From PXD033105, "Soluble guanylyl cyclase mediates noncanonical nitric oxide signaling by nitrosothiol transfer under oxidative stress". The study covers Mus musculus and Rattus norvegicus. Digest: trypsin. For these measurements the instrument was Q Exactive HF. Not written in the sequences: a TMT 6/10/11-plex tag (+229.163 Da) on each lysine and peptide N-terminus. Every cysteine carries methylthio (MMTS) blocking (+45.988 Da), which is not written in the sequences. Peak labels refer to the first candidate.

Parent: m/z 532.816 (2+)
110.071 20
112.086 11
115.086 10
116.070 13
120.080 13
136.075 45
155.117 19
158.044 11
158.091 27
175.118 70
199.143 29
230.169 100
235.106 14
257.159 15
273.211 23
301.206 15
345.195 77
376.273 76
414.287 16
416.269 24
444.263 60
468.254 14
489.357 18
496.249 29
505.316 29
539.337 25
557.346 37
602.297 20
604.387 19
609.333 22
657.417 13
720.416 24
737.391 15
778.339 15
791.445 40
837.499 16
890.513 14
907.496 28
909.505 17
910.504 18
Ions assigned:
y1: 175.118
b1: 345.195
b2: 444.263
b3: 557.346
b5: 791.445
b6: 890.513
y1-NH3: 158.091
y2-NH3: 257.159
b3-H2O: 539.337
a2: 416.269
int. YA: 235.106
imm(R-NH3): 112.086
imm(Y): 136.075
tag ion: 230.169
Proposed peptide: DVIYAVR [0.99]
Modified residues: only the fixed ones
Chemical formula: C46[13C]4H82N11[15N]O13
Calculated monoisotopic mass: 1063.6229 Da
Matched intensity: 51%
Bonds covered: 5 of 6
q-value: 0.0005
Protein match: Amidophosphoribosyltransferase (Ppat, P35433)
Taxon: Rattus norvegicus
Measured neutral mass: 1063.617 Da